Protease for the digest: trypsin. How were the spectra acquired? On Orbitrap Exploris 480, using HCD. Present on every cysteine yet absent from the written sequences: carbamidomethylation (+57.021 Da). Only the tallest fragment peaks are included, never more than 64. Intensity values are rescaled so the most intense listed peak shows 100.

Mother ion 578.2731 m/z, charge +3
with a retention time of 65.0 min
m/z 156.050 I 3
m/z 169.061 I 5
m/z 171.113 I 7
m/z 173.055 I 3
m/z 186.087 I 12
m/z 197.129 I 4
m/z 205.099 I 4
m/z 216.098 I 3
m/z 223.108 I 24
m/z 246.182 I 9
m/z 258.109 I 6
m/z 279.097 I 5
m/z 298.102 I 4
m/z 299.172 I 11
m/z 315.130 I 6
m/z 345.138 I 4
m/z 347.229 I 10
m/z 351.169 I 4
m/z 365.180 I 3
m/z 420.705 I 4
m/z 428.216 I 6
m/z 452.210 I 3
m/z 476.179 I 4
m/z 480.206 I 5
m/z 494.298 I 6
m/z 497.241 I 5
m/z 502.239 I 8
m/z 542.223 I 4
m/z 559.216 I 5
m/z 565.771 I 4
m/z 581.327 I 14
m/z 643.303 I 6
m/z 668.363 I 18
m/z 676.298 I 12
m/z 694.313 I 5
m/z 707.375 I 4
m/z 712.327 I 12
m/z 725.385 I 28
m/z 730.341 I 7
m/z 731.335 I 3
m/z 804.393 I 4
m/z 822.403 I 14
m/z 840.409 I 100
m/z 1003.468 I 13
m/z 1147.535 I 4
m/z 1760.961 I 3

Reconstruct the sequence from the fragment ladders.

The neutral mass of the precursor (m/z 578.2731, 3+) is 1731.797 Da.

From the C-terminus, the y series, with water plus one proton (19.018) as its origin:
y2 246.182: +227.164 = tentatively K + V, order unknown
y3 347.229: +101.047 = T
y4 494.298: +147.069 = F
y5 581.327: +87.029 = S
y6 668.363: +87.036 = S
y7 725.385: +57.022 = G
y8 840.409: +115.024 = a gap consistent with D
y9 1003.468: +163.059 = Y
y11 1147.535: +144.067 = tentatively G + S, order unknown
End of the y ladder to MH+: 585.27 = a gap, not read here

b ions: N-terminus first, starting mass one proton (1.007):
b2 171.113: +170.106 = tentatively A + V, or G + L/I, order unknown
b3 299.172: +128.059 = Q
b4 428.216: +129.044 = E
b? 643.303: +215.087 = tentatively N + T, or Q + S, order unknown
b? 730.341: +87.038 = S

From b 428.216, y 1147.535 and the neutral mass: 158.06 = tentatively A + S, or G + T, order unknown
From b 643.303, y 1147.535 and the neutral mass: 57.03 = G

Sequence with mass gaps: (170.106 Da)QE(158.06 Da)GSY(115.024 Da)GSSFT(227.164 Da).

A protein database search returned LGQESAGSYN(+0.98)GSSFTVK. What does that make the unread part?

170.106 = LG (calculated 170.106)
158.06 = SA (calculated 158.069)
115.024 = N(+0.98) (calculated 115.027)
227.164 = VK (calculated 227.163)
Calculated mass 1731.795 Da; observed 1731.797 Da.

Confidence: confident, 99%
Interpreted peaks:
b2: 171.113
int(N(+0.98)G): 173.055
int(GQ): 186.087
int(SAG): 216.098
y2: 246.182
int(QE): 258.109
int(YN(+0.98)): 279.097
b3: 299.172
int(GQE): 315.130
y3: 347.229
y8²⁺: 420.705
b4: 428.216
y4: 494.298
b5-H2O: 497.241
y9²⁺: 502.239
y5: 581.327
b7: 643.303
y6: 668.363
y7-H2O: 707.375
b8-H2O: 712.327
y7: 725.385
b8: 730.341
y8-H2O: 822.403
y8: 840.409
y9: 1003.468
y11: 1147.535